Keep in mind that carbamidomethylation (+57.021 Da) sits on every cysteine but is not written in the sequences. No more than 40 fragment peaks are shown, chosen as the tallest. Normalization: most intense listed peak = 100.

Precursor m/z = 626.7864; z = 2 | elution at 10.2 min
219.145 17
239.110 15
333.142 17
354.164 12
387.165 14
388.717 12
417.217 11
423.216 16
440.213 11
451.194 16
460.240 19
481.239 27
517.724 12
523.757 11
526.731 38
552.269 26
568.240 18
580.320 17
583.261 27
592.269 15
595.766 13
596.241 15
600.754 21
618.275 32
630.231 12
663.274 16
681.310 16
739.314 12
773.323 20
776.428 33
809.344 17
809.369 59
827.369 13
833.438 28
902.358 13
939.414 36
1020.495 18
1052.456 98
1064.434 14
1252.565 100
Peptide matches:
1. SLNEQEEFEK: near certain, 99%
PTMs: none; Elemental formula: C53H81N13O22; Error: -2.9 ppm; Explained intensity: 41%; Cleavages seen: 4 of 9; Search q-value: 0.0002; Source protein: RNA polymerase-associated protein CTR9 (CTR9, P89105); Measured neutral mass: 1251.558 Da
Peak identities: 552.269: y4, 681.310: y5, 809.369: y6, 1052.456: y8, 526.731: y8++, 517.724: y8-H2O++, 618.275: p-NH3++, 1252.565: p

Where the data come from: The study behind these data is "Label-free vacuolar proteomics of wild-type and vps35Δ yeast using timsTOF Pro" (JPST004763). This one is from Saccharomyces cerevisiae. Digestion protease: trypsin. Data acquired on timsTOF Pro.